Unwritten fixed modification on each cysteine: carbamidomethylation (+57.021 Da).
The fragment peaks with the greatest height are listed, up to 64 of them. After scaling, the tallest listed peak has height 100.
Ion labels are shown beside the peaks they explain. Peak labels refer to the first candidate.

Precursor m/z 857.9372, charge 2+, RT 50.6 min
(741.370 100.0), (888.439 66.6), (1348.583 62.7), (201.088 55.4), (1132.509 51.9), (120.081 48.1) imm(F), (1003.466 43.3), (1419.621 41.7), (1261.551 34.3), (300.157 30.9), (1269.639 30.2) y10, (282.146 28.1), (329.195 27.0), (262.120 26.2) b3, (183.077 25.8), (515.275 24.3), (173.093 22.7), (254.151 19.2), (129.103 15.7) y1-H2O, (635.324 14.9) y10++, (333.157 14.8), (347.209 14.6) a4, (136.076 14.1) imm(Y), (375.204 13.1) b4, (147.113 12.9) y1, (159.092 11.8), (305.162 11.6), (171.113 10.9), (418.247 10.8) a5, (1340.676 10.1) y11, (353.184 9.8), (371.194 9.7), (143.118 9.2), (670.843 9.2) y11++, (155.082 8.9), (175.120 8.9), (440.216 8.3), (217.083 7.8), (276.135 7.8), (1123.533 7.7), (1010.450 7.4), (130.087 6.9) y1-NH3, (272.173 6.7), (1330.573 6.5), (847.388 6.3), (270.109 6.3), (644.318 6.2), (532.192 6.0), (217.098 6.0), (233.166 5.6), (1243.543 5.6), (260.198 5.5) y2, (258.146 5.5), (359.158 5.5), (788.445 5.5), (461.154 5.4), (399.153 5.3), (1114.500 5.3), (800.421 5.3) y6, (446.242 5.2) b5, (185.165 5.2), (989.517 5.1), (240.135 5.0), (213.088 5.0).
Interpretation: GGFIAPDEKTFEYIK, 0.90
PTMs: none
Monoisotopic mass: 1713.8614 Da
Share of listed intensity explained: 22%
Backbone bonds with an ion: 6 of 14

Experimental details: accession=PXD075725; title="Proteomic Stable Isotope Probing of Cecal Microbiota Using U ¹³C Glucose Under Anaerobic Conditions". Proteins extracted from anaerobic cultures, FASP trypsin digestion (30 kDa filters), desalted; 1 µg peptides on XSelect CSH C18 nanoLC, 90 min gradient, Orbitrap Fusion DDA, HCD MS2 at 30,000 resolution, 5 m/z isolation window. Sample conditions: organism: mouse cecal microbiota; treatment: 100% U-13C glucose labelling; medium: deoxygenated M9 medium with 0.3 g/L sodium thioglycolate; setting: anaerobic incubation. Digestion enzyme: trypsin. The measurements used Orbitrap Fusion Lumos as the mass spectrometer and HCD for fragmentation.